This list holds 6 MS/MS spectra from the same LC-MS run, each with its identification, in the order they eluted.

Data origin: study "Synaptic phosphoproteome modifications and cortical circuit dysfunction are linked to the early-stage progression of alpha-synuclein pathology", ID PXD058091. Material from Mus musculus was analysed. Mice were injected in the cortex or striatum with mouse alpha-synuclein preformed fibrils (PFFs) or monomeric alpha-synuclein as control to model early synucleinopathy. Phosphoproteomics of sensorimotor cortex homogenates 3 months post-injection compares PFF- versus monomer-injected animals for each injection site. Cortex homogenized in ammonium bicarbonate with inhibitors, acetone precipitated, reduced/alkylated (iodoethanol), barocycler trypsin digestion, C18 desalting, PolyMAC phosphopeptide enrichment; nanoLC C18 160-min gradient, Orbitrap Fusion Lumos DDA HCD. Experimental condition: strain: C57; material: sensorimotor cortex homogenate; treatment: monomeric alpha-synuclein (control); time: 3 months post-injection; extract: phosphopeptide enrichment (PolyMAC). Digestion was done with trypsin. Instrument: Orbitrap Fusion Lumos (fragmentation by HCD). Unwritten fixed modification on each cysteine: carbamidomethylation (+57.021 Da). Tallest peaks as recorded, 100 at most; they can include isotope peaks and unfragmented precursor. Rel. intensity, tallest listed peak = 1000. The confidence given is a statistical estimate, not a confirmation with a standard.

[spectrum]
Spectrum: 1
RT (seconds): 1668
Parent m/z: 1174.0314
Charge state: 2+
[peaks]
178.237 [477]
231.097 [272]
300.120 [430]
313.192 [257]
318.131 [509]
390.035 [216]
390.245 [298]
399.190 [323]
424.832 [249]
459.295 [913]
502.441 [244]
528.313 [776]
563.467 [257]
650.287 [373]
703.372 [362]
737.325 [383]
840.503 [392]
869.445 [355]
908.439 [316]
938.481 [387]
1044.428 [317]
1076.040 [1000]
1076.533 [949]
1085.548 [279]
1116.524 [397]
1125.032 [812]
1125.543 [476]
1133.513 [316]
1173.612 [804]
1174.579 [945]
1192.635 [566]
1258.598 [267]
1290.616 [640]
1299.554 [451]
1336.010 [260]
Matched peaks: 231.097 [b2]; 300.120 [b3-18]; 318.131 [b3]; 399.190 [b4-18]; 459.295 [y4]; 528.313 [y5-98]; 840.503 [y8-98]; 938.481 [y8]; 1125.032 [precursor-98(2+)]; 1125.543 [precursor-98(2+) 13C]; 1290.616 [y12-98]
Match: TESVTSGPLSPEGS(ph)PSKS(ph)PSKK
Estimated confidence: 0.85
Not ruled out: none

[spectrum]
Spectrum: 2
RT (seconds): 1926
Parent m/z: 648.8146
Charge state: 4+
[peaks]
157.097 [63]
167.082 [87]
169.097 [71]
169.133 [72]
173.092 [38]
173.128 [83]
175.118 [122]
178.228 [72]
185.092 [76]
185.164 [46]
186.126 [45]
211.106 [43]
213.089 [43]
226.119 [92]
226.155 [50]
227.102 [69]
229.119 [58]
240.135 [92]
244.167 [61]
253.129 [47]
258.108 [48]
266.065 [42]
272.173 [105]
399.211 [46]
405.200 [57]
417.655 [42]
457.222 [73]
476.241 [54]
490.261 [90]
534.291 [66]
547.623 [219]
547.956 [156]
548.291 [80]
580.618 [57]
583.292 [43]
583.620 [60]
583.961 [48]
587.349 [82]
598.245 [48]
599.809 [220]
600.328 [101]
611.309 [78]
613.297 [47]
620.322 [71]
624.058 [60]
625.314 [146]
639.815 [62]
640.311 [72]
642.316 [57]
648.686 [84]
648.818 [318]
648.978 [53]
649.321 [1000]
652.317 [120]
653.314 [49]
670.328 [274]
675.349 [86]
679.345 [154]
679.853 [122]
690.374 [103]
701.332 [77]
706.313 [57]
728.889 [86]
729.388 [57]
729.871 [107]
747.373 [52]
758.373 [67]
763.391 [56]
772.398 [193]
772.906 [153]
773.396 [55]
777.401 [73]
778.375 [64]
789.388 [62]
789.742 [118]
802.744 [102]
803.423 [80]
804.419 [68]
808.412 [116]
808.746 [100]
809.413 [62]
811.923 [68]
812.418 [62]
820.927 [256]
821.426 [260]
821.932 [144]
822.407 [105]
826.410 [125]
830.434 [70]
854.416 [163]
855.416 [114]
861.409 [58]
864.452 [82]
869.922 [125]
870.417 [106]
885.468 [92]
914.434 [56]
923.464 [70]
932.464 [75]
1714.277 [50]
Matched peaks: 175.118 [y1]; 399.211 [b5]; 476.241 [b11(2+)]; 583.292 [b7]; 648.818 [precursor(4+)]; 652.317 [b8-18]; 653.314 [b8-18 13C]; 670.328 [b8]; 679.345 [y11-98(2+)]; 679.853 [y11-98(2+) 13C]; 728.889 [y12-98(2+)]; 729.388 [y12-98(2+) 13C]; 772.398 [y13-98(2+)]; 772.906 [y13-98(2+) 13C]; 803.423 [y6]; 804.419 [y6 13C]; 820.927 [y14-98(2+)]; 821.426 [y14-98(2+) 13C]; 821.932 [y14-98(2+) 13C2]; 854.416 [b10]; 855.416 [b10 13C]; 861.409 [y14-17(2+)]; 864.452 [y15-98(2+)]; 869.922 [y14(2+)]; 870.417 [y14(2+) 13C]; 932.464 [y7]
Match: AGGGRPSSPSPSVVS(ph)EKEKEELER
Estimated confidence: 0.90
Not ruled out: none

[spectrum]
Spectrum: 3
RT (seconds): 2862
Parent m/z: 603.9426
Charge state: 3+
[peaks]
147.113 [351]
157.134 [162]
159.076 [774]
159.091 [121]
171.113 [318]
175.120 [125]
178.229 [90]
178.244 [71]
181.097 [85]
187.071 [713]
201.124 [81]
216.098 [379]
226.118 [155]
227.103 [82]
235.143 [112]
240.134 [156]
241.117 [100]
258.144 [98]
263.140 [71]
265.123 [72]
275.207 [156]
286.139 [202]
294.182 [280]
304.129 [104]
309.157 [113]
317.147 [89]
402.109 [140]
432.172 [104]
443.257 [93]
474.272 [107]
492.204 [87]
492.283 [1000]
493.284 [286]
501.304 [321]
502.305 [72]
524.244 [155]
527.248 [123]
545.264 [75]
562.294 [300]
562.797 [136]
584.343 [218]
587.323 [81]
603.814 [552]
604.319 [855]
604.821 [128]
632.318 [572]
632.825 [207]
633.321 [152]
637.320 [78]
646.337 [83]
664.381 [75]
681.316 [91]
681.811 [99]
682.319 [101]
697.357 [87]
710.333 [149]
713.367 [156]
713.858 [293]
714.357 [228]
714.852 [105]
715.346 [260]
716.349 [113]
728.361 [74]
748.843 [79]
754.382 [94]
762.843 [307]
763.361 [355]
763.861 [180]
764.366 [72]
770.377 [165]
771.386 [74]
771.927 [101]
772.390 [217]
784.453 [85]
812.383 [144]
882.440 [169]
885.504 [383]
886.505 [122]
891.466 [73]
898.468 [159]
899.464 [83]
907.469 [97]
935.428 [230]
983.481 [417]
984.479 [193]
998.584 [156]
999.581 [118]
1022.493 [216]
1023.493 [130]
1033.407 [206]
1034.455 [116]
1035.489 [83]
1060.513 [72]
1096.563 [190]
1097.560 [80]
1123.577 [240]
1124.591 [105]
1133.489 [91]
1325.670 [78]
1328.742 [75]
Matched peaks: 147.113 [y1]; 159.076 [a2]; 187.071 [b2]; 258.144 [a3]; 286.139 [b3]; 294.182 [y2]; 402.109 [YGT(ph) internal]; 474.272 [y4-18]; 492.283 [y4]; 493.284 [y4 13C]; 562.294 [y9(2+)]; 562.797 [y9(2+) 13C]; 632.318 [y11-98(2+)]; 632.825 [y11-98(2+) 13C]; 633.321 [y11-98(2+) 13C2]; 681.316 [y11(2+)]; 713.858 [y12-98(2+)]; 714.357 [y12-98(2+) 13C]; 714.852 [y12-98(2+) 13C2]; 762.843 [y12(2+)]; 770.377 [y6]; 771.386 [y6 13C]; 812.383 [y13(2+)]; 898.468 [y7]; 899.464 [y7 13C]; 1123.577 [y9]
Match: DAVYGT(ph)PQKYDPTFK
Estimated confidence: 0.99
Not ruled out: none

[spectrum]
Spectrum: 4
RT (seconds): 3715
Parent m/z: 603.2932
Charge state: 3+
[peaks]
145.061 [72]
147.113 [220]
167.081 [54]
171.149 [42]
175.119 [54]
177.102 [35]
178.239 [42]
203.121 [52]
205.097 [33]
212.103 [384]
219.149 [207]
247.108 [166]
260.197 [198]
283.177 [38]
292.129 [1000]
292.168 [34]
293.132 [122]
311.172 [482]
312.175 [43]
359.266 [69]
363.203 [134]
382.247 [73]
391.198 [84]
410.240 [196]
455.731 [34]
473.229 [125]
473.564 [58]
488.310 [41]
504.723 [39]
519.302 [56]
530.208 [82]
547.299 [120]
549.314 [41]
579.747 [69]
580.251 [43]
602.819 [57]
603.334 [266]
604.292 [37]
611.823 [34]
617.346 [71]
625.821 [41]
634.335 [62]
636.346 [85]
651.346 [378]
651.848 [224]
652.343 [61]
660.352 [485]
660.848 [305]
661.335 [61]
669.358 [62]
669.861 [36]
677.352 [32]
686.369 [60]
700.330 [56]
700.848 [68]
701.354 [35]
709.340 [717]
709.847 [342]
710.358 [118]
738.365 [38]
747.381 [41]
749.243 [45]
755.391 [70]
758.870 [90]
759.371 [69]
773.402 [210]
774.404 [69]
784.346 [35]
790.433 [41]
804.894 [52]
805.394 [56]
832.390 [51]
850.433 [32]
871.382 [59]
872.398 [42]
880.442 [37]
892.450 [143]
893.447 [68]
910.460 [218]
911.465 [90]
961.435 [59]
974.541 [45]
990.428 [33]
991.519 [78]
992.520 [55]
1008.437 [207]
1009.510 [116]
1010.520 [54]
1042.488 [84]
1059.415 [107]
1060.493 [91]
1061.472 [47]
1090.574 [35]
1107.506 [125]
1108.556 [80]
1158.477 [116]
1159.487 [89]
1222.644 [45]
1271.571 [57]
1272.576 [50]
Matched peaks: 145.061 [b2]; 147.113 [y1]; 177.102 [GF-28 internal]; 205.097 [GF internal]; 212.103 [PN internal]; 260.197 [y2]; 292.129 [b3]; 293.132 [b3 13C]; 311.172 [VPN internal]; 312.175 [VPN internal 13C]; 359.266 [y3]; 363.203 [a4]; 391.198 [b4]; 410.240 [VPNV internal]; 455.731 [y8-98(2+)]; 488.310 [y4]; 504.723 [y8(2+)]; 547.299 [PNVVH internal]; 611.823 [y11-98(2+)]; 617.346 [y5]; 634.335 [PNVVHS internal]; 660.352 [y12-98(2+)]; 660.848 [y12-98(2+) 13C]; 686.369 [y6-98]; 700.330 [y12-18(2+)]; 709.340 [y12(2+)]; 709.847 [y12(2+) 13C]; 758.870 [y13(2+)]; 759.371 [y13(2+) 13C]; 773.402 [y7-98]; 774.404 [y7-98 13C]; 784.346 [y6]; 871.382 [y7]; 910.460 [y8-98]; 911.465 [y8-98 13C]; 990.428 [y8-18]; 1008.437 [y8]; 1107.506 [y9]; 1222.644 [y11-98]
Match: SGFVPNVVHSS(ph)EEVIK
Estimated confidence: 0.95
Not ruled out: none

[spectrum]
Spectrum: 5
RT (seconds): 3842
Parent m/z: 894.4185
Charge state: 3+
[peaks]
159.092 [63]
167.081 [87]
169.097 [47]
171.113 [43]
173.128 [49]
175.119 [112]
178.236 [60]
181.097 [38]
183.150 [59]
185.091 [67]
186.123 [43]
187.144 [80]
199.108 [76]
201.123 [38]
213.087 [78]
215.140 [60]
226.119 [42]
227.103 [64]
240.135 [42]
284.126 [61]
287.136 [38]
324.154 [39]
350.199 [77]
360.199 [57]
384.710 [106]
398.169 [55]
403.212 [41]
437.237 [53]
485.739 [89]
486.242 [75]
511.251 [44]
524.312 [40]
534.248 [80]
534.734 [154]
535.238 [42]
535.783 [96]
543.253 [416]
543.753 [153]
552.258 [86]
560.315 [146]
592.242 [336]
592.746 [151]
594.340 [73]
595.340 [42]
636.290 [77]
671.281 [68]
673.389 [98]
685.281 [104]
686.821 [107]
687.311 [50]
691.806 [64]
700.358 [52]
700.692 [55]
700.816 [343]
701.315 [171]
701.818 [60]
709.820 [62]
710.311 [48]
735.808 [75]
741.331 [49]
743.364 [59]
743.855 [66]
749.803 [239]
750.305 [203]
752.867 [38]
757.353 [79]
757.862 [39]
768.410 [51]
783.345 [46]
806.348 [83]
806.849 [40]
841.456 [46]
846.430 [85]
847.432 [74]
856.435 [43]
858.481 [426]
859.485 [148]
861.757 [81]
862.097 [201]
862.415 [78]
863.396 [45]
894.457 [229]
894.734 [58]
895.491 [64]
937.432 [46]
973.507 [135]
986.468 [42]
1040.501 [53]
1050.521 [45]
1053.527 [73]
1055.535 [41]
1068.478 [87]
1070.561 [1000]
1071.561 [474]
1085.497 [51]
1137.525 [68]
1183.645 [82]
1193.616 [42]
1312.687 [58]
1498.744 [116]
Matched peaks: 159.092 [imm(W)]; 171.113 [LG internal]; 173.128 [TV-28 internal]; 175.119 [y1]; 185.091 [PD-28 internal]; 187.144 [a2]; 201.123 [TV internal]; 213.087 [PD internal]; 215.140 [b2]; 350.199 [b6(2+)]; 360.199 [y3]; 384.710 [b7-98(2+)]; 398.169 [PDGQ internal]; 485.739 [b9-98(2+)]; 486.242 [b9-98(2+) 13C]; 511.251 [PDGQI internal]; 535.783 [y10(2+)]; 543.253 [b10-98(2+)]; 543.753 [b10-98(2+) 13C]; 560.315 [y5]; 592.242 [b10(2+)]; 592.746 [b10(2+) 13C]; 636.290 [b11-98(2+)]; 685.281 [b11(2+)]; 700.816 [b12-98(2+)]; 701.315 [b12-98(2+) 13C]; 701.818 [b12-98(2+) 13C2]; 749.803 [b12(2+)]; 750.305 [b12(2+) 13C]; 757.353 [b13-98(2+)]; 757.862 [b13-98(2+) 13C]; 768.410 [b7-98]; 806.348 [b13(2+)]; 806.849 [b13(2+) 13C]; 841.456 [y8-17]; 858.481 [y8]; 859.485 [y8 13C]; 861.757 [precursor-98(3+)]; 862.097 [precursor-98(3+) 13C]; 863.396 [b15-98(2+)]; 973.507 [y9]; 1053.527 [y10-17]; 1070.561 [y10]; 1071.561 [y10 13C]; 1085.497 [b10-98]; 1183.645 [y11]; 1312.687 [y12]
Match: TLGRRDS(ph)SDDWEIPDGQITVGQR
Estimated confidence: 0.90
Not ruled out: TLGRRDSS(ph)DDWEIPDGQITVGQR (0.05)
Localization is not certain.

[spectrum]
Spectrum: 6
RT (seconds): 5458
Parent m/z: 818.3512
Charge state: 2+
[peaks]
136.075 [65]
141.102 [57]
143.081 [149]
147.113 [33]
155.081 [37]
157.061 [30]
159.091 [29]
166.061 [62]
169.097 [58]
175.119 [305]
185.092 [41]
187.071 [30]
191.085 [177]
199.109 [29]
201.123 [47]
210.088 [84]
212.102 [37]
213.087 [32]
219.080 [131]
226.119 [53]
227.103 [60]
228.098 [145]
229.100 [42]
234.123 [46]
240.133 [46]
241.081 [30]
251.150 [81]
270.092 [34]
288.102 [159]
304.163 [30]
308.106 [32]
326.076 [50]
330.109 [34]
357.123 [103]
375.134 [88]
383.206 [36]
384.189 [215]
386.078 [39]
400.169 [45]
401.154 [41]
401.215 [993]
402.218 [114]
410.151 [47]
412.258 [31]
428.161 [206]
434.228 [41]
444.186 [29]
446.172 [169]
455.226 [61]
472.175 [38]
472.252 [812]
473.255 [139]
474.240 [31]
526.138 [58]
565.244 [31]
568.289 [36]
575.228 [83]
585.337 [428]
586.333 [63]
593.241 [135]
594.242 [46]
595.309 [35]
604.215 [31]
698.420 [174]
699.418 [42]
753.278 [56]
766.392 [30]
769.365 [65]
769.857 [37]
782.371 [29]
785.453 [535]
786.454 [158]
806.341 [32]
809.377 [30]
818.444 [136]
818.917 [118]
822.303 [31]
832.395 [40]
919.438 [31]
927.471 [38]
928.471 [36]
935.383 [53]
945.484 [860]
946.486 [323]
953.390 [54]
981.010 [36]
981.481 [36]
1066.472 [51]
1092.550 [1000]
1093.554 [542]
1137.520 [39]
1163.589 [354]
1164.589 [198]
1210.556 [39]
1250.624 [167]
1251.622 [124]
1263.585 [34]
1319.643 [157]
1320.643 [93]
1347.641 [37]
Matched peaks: 141.102 [AP-28 internal]; 169.097 [AP internal]; 175.119 [y1]; 191.085 [a2]; 199.109 [PE-28 internal]; 201.123 [SL internal]; 219.080 [b2]; 227.103 [PE internal]; 288.102 [b3-98]; 304.163 [y2]; 308.106 [FC internal]; 326.076 [S(ph)SA internal]; 375.134 [b4-98]; 383.206 [y3-18]; 384.189 [y3-17]; 386.078 [b3]; 401.215 [y3]; 402.218 [y3 13C]; 446.172 [b5-98]; 455.226 [y4-17]; 472.252 [y4]; 473.255 [y4 13C]; 474.240 [CSLL internal]; 526.138 [b5-18]; 585.337 [y5]; 593.241 [b6-98]; 594.242 [b6-98 13C]; 698.420 [y6]; 699.418 [y6 13C]; 753.278 [b7-98]; 769.365 [precursor-98(2+)]; 785.453 [y7]; 786.454 [y7 13C]; 927.471 [y8-18]; 928.471 [y8-18 13C]; 945.484 [y8]; 946.486 [y8 13C]; 953.390 [b9-98]; 1066.472 [b10-98]; 1092.550 [y9]; 1093.554 [y9 13C]; 1137.520 [b11-98]; 1163.589 [y10]; 1164.589 [y10 13C]; 1250.624 [y11]; 1251.622 [y11 13C]; 1319.643 [y12-98]; 1320.643 [y12-98 13C]
Match: SMS(ph)SAFCSLLAPER
Estimated confidence: 0.98
Not ruled out: none